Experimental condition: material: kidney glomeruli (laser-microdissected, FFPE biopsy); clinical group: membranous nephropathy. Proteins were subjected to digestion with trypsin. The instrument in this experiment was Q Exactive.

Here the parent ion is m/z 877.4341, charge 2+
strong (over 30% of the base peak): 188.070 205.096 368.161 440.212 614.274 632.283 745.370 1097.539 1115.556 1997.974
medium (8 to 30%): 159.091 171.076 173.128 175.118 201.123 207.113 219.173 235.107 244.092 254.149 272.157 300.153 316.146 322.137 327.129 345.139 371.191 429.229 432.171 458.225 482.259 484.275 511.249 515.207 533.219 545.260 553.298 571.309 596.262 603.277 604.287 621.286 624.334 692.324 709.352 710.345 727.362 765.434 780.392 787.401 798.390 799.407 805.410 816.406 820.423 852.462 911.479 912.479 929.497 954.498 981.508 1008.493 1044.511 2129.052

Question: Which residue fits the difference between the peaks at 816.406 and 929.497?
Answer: They sit 113.091 apart, and that matches leucine or isoleucine (L/I) (residue mass 113.084).

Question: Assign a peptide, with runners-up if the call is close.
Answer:
1. STQDTVIALDALSAYW [near certain]

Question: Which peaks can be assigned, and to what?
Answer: y1 at 205.096, y2 at 368.161, y6 at 710.345, b4 at 432.171, b5 at 533.219, b6 at 632.283, b7 at 745.370, b8 at 816.406, b9 at 929.497, b10 at 1044.511, b11 at 1115.556, b2-H2O at 171.076, b5-H2O at 515.207, b6-H2O at 614.274, b7-H2O at 727.362, b8-H2O at 798.390, b9-H2O at 911.479, b11-H2O at 1097.539, a6 at 604.287, internal TV-CO at 173.128, internal TV at 201.123, internal AY-CO at 207.113, internal AY at 235.107, internal QD at 244.092, internal ALD at 300.153, internal DTV at 316.146, internal SAY at 322.137, internal TQD-H2O at 327.129, internal TQD at 345.139, internal ALDA at 371.191, Imm-W at 159.091, b9-H2O iso1 at 912.479

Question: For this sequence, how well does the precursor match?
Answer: -1.9 ppm, based on a calculated m/z of 877.4358.